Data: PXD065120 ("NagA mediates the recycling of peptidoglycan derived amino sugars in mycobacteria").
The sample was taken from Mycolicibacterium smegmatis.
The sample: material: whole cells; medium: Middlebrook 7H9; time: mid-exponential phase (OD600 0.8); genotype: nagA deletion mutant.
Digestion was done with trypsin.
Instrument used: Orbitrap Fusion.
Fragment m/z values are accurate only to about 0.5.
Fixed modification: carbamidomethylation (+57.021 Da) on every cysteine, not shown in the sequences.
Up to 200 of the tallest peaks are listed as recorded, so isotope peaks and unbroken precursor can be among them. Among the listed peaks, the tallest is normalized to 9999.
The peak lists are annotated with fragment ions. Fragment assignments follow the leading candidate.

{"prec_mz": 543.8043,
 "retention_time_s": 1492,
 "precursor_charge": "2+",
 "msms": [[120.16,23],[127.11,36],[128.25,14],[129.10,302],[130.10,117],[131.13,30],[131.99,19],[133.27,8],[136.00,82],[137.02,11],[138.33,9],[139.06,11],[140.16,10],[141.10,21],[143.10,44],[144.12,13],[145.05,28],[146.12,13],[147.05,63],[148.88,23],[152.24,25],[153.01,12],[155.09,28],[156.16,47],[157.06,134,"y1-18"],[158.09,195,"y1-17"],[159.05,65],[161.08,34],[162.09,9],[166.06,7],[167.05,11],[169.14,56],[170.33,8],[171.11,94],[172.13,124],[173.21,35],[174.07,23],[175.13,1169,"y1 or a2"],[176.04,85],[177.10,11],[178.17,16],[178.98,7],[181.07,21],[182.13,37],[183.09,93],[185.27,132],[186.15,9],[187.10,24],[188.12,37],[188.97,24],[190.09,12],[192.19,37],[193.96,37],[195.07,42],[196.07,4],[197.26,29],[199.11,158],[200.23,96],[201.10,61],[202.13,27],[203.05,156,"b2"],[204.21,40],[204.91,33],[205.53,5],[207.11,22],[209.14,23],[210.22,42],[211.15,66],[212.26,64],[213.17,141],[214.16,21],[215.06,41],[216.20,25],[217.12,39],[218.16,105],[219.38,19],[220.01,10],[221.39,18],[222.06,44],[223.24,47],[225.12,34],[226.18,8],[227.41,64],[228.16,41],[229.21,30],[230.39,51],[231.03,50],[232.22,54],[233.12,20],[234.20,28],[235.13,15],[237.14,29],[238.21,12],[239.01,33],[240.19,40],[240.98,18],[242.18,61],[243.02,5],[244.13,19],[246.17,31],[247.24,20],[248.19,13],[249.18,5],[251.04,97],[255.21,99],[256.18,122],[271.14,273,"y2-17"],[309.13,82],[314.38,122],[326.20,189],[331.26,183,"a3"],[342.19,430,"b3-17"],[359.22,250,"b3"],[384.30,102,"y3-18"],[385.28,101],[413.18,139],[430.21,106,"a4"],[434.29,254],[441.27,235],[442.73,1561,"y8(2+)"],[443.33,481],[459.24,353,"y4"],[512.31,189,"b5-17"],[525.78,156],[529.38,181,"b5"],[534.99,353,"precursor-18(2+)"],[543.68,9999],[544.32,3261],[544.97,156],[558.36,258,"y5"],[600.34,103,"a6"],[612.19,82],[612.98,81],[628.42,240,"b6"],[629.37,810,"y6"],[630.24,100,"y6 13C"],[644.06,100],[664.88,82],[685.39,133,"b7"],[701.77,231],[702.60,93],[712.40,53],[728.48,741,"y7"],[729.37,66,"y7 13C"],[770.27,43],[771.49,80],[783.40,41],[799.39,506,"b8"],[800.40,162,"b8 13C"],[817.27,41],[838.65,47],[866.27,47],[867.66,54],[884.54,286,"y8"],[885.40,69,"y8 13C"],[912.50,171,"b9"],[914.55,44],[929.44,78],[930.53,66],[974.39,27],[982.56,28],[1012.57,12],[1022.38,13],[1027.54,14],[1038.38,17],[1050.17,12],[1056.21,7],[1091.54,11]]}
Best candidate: SDRVAVGNLR (high)
Modified residues: none; Chemical formula: C44H79N17O15; Calculated mass: 1085.5942 Da; Precursor mass error: -0.1 ppm; Intensity explained: 31%; Cleavages seen: 8 of 9; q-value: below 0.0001; Protein: Malate synthase G (glcB, I7FMS9); Observed mass: 1085.594 Da